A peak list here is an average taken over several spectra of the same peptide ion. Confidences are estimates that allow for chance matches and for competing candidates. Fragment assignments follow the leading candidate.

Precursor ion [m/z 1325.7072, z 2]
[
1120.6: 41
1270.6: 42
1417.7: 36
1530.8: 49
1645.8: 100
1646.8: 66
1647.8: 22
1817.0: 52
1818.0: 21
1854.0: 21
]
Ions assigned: 1120.6: y8; 1854.0: y14; 1270.6: b8; 1417.7: b9 +F; 1530.8: b10 +I; 1645.8: b11 +D; 1646.8: b11+i
Ranking: {"[+304.2054]-DTYLNTEEFIDAVAAELK[+304.2054]": 0.90}
Elemental formula: C105[13C]14H188N26[15N]2O39 | Calculated mass: 2649.3999 Da | From protein: Cytosolic isocitrate dehydrogenase [NADP] (CICDH, Q9SRZ6) | Location: 388-405 | Species: Arabidopsis thaliana

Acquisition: The sample comes from Arabidopsis thaliana. The data were collected using CID fragmentation. Fragments were measured at unit resolution, so match them within 0.5 m/z.